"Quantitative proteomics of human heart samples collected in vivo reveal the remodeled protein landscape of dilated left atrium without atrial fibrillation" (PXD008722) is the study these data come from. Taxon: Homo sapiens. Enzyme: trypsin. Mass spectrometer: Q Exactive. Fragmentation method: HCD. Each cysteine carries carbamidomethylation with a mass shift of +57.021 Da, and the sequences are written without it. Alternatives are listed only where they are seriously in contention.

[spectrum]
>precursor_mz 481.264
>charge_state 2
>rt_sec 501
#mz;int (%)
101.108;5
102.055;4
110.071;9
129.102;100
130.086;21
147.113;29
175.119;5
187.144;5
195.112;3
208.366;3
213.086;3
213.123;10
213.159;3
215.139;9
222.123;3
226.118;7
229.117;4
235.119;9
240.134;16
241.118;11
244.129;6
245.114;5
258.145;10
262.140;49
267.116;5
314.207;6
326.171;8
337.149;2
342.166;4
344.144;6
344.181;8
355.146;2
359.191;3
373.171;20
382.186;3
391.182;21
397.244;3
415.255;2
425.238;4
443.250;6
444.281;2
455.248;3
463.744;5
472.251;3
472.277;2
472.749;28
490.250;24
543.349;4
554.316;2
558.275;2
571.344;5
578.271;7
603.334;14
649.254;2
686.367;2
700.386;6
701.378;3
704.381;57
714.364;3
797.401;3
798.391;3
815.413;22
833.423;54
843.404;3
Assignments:
y1	147.11
y2	262.14
y3	391.18
y4	490.25
y5	603.33
y6	704.38
y7	833.42
b2	258.15
b3	359.19
b4	472.28
b5	571.34
b6	700.39
b7	815.41
y1-H2O	129.10
y1-NH3	130.09
y2-H2O	244.13
y2-NH3	245.11
y3-H2O	373.17
y6-H2O	686.37
y6-NH3²⁺	344.18
b2-H2O	240.13
b2-NH3	241.12
b3-NH3	342.17
b4-NH3	455.25
b5-NH3	554.32
b7-H2O	797.40
b7-NH3	798.39
a1	101.11
a4	444.28
a5	543.35
parent-NH3²⁺	472.75
int(TL-CO)	187.14
int(LV)	213.16
int(TL)	215.14
int(VE)	229.12
int(TLV)	314.21
int(VED)	344.14
int(ETLV)	443.25
imm(E)	102.06
Interpretation: KETLVEDK, high, 99%
Mods: none
Formula: C41H72N10O16
Calculated monoisotopic mass: 960.5128 Da
Share of listed intensity explained: 84%
Cleavages seen: 7 of 7